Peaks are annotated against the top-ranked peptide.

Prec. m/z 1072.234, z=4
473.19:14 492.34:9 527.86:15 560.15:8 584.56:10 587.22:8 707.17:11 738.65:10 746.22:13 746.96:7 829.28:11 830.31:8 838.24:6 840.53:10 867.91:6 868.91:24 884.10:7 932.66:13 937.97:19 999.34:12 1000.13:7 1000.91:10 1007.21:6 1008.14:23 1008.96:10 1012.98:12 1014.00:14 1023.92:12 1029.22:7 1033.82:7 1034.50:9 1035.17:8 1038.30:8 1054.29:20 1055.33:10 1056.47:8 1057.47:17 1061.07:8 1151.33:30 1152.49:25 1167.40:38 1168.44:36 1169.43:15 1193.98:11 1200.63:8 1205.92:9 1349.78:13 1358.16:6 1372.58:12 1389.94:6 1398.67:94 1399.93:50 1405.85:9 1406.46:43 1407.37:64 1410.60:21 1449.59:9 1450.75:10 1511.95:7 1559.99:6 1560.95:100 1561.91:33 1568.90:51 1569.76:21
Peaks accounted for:
- y11^2, 587.22
- y26^2, 1349.78
- y29^2 +QVP, 1511.95
- y30^2 +P, 1559.99
- y34^3, 1193.98
- b3 +(tmt)-QSD, 560.15
- b4 +F, 707.17
- b7 +M(ox)EA, 1054.29
- b8 +L, 1167.40
- y19-H3PO4^2 or y27^3, 932.66
- y29^3 or y30-H3PO4^3, 1008.14
- b7 iso1, 1055.33
Best candidate: (tmt)-QSDFM(ox)EALPQVPGSFMEGQLLGPGS(ph)PSHGAADC(cam)GGC(cam)LR
Confidence: 50%
Lower-ranked matches: (tmt)-QSDFM(ox)EALPQVPGSFMEGQLLGPGSPS(ph)HGAADC(cam)GGC(cam)LR, probability 30%; none of these, probability 20%
The fragments leave the site open.
Organism: Mus musculus

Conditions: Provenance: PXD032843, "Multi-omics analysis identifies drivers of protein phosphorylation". In terms of species, the sample is from Mus musculus. Sample details: strain: Collaborative Cross strains (mixed in multiplex); material: liver; treatment: fasted 6 hours; extract: Fe-NTA phosphopeptide enrichment; multiplexed samples: male and female mice of 58 Collaborative Cross strains plus pooled reference. Proteins were digested with trypsin. Ion dissociation was performed by CID. MS2 resolution: low (0.5 m/z tolerance).